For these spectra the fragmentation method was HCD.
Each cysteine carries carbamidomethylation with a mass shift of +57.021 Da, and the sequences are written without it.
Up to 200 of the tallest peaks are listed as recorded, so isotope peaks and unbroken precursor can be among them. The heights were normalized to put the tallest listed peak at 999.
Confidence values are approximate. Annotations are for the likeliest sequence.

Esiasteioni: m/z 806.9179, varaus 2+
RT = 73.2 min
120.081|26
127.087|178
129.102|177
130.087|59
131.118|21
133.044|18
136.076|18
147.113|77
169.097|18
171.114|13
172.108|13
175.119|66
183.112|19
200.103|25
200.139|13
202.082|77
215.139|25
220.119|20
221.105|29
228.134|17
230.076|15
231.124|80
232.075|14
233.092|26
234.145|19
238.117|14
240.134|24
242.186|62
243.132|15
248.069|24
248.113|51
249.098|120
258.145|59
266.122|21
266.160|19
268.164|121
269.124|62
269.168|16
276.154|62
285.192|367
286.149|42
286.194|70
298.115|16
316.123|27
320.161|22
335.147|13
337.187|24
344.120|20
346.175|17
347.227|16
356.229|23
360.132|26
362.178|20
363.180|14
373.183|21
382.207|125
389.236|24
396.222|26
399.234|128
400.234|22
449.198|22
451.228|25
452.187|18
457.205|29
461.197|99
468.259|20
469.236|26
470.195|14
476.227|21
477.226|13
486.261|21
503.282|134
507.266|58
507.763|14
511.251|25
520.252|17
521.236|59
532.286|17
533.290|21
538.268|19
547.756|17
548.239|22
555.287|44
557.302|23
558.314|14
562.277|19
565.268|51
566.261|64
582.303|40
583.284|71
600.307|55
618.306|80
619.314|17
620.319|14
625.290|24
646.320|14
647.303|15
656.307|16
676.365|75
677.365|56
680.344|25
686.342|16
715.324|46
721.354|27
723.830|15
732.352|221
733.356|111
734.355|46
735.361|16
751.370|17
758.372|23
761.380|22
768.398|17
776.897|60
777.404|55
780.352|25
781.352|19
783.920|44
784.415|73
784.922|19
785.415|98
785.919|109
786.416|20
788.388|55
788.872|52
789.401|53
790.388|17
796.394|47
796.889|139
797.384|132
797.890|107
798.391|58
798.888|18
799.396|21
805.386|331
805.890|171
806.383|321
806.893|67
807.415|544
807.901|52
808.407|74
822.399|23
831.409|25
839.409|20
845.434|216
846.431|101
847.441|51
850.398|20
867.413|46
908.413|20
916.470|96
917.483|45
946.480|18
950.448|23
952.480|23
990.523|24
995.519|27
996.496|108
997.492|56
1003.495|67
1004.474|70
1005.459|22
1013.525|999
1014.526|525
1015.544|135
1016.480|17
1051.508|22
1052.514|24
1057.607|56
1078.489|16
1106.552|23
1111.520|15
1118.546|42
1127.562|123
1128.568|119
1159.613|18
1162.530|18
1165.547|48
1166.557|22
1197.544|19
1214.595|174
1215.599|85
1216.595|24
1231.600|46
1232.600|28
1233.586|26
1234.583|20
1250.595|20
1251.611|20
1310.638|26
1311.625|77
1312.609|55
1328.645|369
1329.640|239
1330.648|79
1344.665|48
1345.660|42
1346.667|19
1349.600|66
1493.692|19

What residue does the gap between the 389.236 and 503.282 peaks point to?
The residue matching the gap of 114.046 is asparagine (N), residue mass 114.043.

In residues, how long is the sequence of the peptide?
Peptide length = 14 residues.

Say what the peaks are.
ion	m/z
y(1) +K	147.11
y(2) +E	276.15
y(3) +L	389.24
y(4) +N	503.28
y(5) +D	618.31
y(6) +N	732.35
y(7) +L	845.43
y(8) +A	916.47
y(9) +P	1013.53
y(9)++	507.27
y(10) +N	1127.56
y(11) +S	1214.60
y(12) +N	1328.65
b(2) +[Carbamyl]-IK	285.19
b(3) +N	399.23
b(4) +S	486.26
b(5) +N	600.31
b(7) +PA	768.40
b(9) +LN	995.52
y(1)-NH3	130.09
y(2)-H2O	258.15
y(6)-NH3	715.32
y(9)-NH3	996.50
y(10)-H2O++	555.29
y(12)-H2O	1310.64
y(12)-NH3	1311.63
y(12)-NH3++	656.31
b(2)-NH3	268.16
b(3)-NH3	382.21
b(4)-H2O	468.26
b(4)-NH3	469.24
b(5)-H2O	582.30
b(5)-NH3	583.28
b(6)-NH3	680.34
b(7)-NH3	751.37
a(1)	129.10
int(PA)	169.10
int(LN-CO)	200.14
int(NS)	202.08
int(LE-CO)	215.14
int(LN)	228.13
int(ND)	230.08
int(LE)	243.13
int(NSN-H2O)	298.12
int(NSN)	316.12
int(NDN)	344.12
int(NPAL)	396.22
int(LNDN)	457.21
int(PALND)	511.25
int(PALNDN)	625.29
b(2)-NH3 M+1	269.17
b(2) M+1	286.19
b(3) M+1	400.23
y(9)++ M+1	507.76
y(5) M+1	619.31
y(5) M+2	620.32
y(6) M+1	733.36
y(6) M+2	734.36
y(6) M+3	735.36
y(7) M+1	846.43
y(7) M+2	847.44
y(9)-NH3 M+1	997.49
y(9) M+1	1014.53
y(10) M+1	1128.57
y(11) M+1	1215.60
y(11) M+2	1216.60
y(12) M+1	1329.64
y(12) M+2	1330.65

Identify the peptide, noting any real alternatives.
1. [Carbamyl]-IKNSNPALNDNLEK 98%